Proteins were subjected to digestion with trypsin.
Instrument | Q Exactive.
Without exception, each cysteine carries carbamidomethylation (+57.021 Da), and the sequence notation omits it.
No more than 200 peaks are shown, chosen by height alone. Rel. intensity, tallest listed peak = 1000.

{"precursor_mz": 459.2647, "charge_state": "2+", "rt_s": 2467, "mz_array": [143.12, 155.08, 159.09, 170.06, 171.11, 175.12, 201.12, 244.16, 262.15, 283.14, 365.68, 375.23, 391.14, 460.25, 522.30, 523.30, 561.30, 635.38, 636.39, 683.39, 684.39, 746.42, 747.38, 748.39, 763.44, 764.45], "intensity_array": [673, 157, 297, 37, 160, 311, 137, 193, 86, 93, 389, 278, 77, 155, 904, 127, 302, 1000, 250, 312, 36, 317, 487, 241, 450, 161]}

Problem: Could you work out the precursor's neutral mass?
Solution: It is 916.515 Da, since (m/z − 1.00728) × 2 gives that value.

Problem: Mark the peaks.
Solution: 175.12 y1, 262.15 y2, 375.23 y3, 522.30 y4, 635.38 y5, 763.44 y6, 155.08 b2, 283.14 b3, 746.42 y6-NH3, 201.12 LS internal, 523.30 y4+i, 636.39 y5+i, 764.45 y6+i

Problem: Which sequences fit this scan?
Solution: GPQLFLSR
Confidence in the match: 0.99
Not ruled out: none close

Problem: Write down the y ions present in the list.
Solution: y1, y2, y3, y4, y5 and y6.

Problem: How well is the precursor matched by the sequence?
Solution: The theoretical m/z is 459.2638, which gives an error of +2.0 ppm.